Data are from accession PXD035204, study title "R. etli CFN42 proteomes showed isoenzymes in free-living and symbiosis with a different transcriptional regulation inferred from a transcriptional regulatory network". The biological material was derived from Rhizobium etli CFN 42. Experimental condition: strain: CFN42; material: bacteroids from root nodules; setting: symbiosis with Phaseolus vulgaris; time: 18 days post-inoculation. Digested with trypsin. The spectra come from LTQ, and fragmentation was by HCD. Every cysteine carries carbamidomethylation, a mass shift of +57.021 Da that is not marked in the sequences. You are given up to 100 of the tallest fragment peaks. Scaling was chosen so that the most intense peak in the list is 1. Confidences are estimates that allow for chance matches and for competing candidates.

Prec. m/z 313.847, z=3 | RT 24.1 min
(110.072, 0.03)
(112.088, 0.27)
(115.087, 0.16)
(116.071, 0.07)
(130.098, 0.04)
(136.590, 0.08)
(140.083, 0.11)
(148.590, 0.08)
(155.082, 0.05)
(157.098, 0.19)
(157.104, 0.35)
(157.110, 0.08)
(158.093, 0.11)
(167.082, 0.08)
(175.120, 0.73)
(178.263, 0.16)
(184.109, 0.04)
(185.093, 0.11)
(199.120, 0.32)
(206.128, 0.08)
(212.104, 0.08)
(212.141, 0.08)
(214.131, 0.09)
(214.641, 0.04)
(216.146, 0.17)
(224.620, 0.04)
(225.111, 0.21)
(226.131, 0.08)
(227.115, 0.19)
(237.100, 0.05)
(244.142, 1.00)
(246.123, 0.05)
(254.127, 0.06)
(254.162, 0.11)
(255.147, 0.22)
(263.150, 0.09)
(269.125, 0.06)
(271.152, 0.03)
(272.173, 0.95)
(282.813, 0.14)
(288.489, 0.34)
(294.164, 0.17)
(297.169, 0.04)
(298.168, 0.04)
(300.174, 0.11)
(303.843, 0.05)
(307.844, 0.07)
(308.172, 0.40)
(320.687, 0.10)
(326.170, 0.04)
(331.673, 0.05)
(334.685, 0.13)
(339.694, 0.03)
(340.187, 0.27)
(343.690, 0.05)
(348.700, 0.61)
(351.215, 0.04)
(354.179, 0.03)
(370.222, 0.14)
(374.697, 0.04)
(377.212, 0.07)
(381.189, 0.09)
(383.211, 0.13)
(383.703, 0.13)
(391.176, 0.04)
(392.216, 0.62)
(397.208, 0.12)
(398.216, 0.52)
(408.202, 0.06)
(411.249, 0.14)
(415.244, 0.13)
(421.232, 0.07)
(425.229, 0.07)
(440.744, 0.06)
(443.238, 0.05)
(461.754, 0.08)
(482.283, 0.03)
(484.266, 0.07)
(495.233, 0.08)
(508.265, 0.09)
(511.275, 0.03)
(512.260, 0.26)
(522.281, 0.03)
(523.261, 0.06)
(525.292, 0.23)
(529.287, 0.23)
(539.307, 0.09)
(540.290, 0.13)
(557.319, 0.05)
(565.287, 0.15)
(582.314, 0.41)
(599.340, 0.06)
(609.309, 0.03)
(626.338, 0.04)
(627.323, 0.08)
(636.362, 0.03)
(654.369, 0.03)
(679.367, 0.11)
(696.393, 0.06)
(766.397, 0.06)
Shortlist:
  RSPGNRPR (confidence 0.99)
PTMs: none
Chemical formula: C37H66N18O11
Calculated mass: 938.5158 Da
Share of listed intensity explained: 66%
Explained peaks: 112.088 [imm(R-NH3)]; 136.590 [y2(2+)]; 155.082 [int(PG)]; 157.098 [int(SP-CO)]; 157.110 [y1-H2O]; 158.093 [y1-NH3]; 167.082 [int(SP-H2O)]; 175.120 [y1]; 185.093 [int(SP)]; 206.128 [y3-NH3(2+)]; 214.641 [y3(2+)]; 216.146 [a2]; 226.131 [b2-H2O]; 227.115 [b2-NH3]; 244.142 [b2]; 254.162 [y2-H2O]; 255.147 [y2-NH3]; 263.150 [y4-NH3(2+)]; 269.125 [int(PGN)]; 271.152 [int(NR)]; 272.173 [y2]; 300.174 [y5(2+)]; 307.844 [prec-H2O(3+)]; 308.172 [prec-NH3(3+)]; 326.170 [b6-NH3(2+)]; 334.685 [b6(2+)]; 340.187 [y6-NH3(2+)]; 348.700 [y6(2+)]; 370.222 [a4]; 374.697 [b7-NH3(2+)]; 381.189 [b4-NH3]; 383.211 [b7(2+)]; 383.703 [y7-NH3(2+)]; 392.216 [y7(2+)]; 398.216 [b4]; 411.249 [y3-NH3]; 425.229 [int(PGNR)]; 484.266 [a5]; 495.233 [b5-NH3]; 512.260 [b5]; 522.281 [int(PGNRP)]; 525.292 [y4-NH3]; 582.314 [y5-NH3]; 599.340 [y5]; 679.367 [y6-NH3]; 696.393 [y6]; 766.397 [y7-NH3]